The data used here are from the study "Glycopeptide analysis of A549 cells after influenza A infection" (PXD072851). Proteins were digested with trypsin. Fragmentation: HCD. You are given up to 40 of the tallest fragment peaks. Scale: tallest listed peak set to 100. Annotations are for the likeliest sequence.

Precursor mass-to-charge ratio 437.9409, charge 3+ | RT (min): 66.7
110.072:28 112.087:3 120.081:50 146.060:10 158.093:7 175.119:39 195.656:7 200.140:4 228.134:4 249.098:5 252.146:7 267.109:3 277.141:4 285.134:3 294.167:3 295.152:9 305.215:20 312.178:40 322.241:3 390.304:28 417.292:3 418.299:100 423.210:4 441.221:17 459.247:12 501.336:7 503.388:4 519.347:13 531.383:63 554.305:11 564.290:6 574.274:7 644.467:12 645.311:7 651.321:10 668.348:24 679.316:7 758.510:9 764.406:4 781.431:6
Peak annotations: 175.12 = y1, 312.18 = y2, 441.22 = y3, 554.31 = y4, 668.35 = y5, 781.43 = y6, 418.30 = b1, 531.38 = b2, 644.47 = b3, 758.51 = b4, 158.09 = y1-NH3, 294.17 = y2-H2O, 295.15 = y2-NH3, 423.21 = y3-H2O, 651.32 = y5-NH3, 764.41 = y6-NH3, 390.30 = a1, 503.39 = a2, 200.14 = int LN-CO, 228.13 = int LN, 249.10 = int EH-H2O, 267.11 = int EH, 110.07 = Imm-H, 112.09 = Imm-R-NH3, 305.22 = intact tag
Candidate: (+304.21)-ILLNIEHR (firm, 99%)
Calculated monoisotopic mass: 1310.7995 Da | Precursor mass error: +1.0 ppm | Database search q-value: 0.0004 | Measured neutral mass: 1310.801 Da | Stretches of unproven order: none